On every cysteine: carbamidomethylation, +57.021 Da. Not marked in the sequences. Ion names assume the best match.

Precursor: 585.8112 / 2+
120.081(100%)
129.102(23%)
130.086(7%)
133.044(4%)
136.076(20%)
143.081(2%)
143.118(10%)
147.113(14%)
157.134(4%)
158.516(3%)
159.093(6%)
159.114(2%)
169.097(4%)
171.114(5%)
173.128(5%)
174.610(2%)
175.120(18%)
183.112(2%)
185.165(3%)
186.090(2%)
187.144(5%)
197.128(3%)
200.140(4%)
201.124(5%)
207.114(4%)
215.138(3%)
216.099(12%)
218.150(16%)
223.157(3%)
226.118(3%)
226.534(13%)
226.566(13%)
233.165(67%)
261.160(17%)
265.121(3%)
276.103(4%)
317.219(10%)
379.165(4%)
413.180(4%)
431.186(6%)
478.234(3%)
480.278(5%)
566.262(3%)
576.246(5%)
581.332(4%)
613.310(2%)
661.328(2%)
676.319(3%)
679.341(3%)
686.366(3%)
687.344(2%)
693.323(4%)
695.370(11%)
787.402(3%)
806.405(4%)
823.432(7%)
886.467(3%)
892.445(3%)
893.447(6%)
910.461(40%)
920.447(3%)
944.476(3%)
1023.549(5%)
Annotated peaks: 147.11 is y1 | 218.15 is y2 | 317.22 is y3 | 480.28 is y4 | 581.33 is y5 | 695.37 is y6 | 823.43 is y7 | 910.46 is y8 | 1023.55 is y9 | 261.16 is b2 | 129.10 is y1-H2O | 130.09 is y1-NH3 | 200.14 is y2-H2O | 201.12 is y2-NH3 | 806.41 is y7-NH3 | 892.45 is y8-H2O | 893.45 is y8-NH3 | 233.17 is a2 | 143.12 is internal VA-CO | 171.11 is internal VA | 216.10 is internal SQ | 431.19 is internal SQNT | 120.08 is immonium F | 136.08 is immonium Y
Suggested sequence: FLSQNTYVAK
ID confidence: very strong
Close rivals: none in contention
Elemental formula: C54H83N13O16; Precursor mass error: -0.2 ppm; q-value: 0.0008; Neutral mass: 1169.608 Da

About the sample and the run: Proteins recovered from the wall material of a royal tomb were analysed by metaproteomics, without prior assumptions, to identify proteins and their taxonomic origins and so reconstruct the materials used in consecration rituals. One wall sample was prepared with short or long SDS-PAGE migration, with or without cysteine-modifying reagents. The protease here was trypsin. Measurements were performed with Orbitrap Exploris 480 as the instrument.